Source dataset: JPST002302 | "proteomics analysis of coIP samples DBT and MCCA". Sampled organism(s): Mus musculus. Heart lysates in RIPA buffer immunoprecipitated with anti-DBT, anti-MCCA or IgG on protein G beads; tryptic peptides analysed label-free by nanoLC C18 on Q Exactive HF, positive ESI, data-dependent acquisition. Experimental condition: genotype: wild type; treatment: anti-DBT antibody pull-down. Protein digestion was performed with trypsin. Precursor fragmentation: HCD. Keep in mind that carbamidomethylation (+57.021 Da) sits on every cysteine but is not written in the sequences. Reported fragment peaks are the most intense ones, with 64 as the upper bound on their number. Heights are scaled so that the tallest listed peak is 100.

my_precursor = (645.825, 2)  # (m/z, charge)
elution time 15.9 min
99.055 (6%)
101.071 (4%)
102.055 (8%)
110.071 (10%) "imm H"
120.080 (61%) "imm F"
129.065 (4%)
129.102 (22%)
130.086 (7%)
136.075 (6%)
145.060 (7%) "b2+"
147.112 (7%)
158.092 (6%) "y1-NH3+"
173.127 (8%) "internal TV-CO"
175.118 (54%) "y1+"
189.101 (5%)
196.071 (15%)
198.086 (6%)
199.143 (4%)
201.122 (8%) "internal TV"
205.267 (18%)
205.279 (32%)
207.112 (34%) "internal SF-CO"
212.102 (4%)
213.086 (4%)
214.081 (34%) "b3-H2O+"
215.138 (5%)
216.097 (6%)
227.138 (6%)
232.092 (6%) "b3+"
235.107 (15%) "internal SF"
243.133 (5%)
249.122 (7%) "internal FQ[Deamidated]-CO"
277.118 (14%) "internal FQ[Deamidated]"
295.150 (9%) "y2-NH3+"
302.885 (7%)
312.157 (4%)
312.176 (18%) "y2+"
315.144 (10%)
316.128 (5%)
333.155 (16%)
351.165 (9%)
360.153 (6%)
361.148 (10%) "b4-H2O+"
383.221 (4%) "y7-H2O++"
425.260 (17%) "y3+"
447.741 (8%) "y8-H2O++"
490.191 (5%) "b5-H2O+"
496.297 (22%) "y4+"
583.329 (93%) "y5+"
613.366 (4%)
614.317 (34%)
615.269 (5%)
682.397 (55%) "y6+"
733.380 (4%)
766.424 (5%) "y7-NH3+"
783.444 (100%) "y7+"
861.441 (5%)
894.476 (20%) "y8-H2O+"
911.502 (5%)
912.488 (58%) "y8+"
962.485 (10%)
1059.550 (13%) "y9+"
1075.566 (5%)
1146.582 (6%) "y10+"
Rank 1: GSSFQ[Deamidated]TVSALHR (firm)
Formula: C55H87N17O19
Monoisotopic mass: 1289.6364 Da
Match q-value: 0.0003
Neutral mass: 1289.635 Da
Residues whose order the peaks leave open: G1-S2